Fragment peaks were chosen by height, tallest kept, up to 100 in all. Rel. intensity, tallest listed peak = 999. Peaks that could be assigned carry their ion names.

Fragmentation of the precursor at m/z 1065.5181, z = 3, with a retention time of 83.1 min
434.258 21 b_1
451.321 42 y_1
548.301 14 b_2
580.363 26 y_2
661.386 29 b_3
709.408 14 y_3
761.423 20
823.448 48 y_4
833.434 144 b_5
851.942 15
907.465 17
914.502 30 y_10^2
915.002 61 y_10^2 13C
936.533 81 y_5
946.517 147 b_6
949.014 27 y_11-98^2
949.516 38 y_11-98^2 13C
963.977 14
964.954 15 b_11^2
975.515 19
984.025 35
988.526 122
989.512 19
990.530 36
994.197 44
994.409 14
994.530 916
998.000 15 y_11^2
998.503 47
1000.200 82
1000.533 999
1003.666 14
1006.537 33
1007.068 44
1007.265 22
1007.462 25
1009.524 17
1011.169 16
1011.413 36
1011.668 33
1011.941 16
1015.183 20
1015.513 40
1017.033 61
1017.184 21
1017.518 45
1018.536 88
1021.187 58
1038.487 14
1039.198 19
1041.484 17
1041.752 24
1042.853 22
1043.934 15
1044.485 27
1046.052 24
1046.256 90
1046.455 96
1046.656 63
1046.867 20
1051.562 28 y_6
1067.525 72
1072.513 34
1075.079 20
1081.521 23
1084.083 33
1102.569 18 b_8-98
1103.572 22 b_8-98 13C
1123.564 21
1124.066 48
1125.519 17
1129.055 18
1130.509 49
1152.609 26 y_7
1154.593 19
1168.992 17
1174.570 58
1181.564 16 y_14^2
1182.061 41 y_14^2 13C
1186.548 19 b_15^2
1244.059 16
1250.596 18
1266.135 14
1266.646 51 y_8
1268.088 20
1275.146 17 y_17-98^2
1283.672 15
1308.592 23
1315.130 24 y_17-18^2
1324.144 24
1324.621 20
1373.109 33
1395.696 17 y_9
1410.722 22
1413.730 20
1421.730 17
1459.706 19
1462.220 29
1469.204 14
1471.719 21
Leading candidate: (tmtpro)-ENIGDISS(ph)S(ph)K(tmtpro)ENTDINEEK(tmtpro) (0.70); else (tmtpro)-ENIGDIS(ph)SS(ph)K(tmtpro)ENTDINEEK(tmtpro) (0.30)
The doubt is over which residue is modified.
Species: Plasmodium falciparum

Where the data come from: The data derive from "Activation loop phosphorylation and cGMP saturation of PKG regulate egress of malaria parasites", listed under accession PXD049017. The sample was taken from Plasmodium falciparum 3D7. The enzyme used for digestion was trypsin. Fragmentation was carried out by CID, with Orbitrap Eclipse as the instrument.